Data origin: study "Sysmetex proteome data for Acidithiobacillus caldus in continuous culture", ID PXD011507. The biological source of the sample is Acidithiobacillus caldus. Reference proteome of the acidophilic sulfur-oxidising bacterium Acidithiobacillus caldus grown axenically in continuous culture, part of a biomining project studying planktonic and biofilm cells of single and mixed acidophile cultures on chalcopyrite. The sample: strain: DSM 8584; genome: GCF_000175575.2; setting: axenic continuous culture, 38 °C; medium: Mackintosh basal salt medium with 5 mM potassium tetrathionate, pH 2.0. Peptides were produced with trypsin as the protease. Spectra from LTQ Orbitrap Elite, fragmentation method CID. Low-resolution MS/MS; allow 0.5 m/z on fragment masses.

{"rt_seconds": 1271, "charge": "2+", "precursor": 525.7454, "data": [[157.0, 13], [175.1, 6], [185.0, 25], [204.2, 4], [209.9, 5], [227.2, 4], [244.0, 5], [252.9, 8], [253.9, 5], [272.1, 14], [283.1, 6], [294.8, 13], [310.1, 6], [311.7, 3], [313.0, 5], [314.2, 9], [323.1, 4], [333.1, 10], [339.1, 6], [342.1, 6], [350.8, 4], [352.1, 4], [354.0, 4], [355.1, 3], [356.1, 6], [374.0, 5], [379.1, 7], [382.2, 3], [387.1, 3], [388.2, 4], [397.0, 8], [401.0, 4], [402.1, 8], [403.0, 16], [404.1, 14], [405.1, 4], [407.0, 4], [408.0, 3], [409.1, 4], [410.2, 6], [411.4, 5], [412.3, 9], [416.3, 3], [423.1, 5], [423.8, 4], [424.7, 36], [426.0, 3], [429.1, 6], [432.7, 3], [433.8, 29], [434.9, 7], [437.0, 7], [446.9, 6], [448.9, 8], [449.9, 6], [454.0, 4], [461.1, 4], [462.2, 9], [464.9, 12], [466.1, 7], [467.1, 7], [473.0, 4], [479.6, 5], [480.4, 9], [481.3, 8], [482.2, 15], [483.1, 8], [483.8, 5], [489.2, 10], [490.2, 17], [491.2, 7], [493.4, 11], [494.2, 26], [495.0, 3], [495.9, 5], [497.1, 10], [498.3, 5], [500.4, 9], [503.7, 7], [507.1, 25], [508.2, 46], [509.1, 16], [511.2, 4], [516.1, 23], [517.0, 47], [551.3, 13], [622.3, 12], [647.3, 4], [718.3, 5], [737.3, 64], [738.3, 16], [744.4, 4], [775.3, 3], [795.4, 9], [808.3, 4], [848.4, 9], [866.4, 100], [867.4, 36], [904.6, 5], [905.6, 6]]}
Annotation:
333.1 → y(3)
551.3 → y(5)
622.3 → y(6)
737.3 → y(7)
866.4 → y(8)
433.8 → y(8)++
490.2 → y(9)++
185.0 → b(2)
314.2 → b(3)
429.1 → b(4)
647.3 → b(6)
718.3 → b(7)
775.3 → b(8)
848.4 → y(8)-H2O
424.7 → y(8)-H2O++
482.2 → b(5)-H2O
517.0 → prec-H2O++
738.3 → y(7) iso1
867.4 → y(8) iso1
Top candidate: ALEDAM(+15.99)AGEK (99%)
Modifications: oxidation on M6; Molecular formula: C42H71N11O18S; Calculated mass: 1049.4699 Da; Backbone bonds with an ion: 8 of 9; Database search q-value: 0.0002; Species: Acidithiobacillus caldus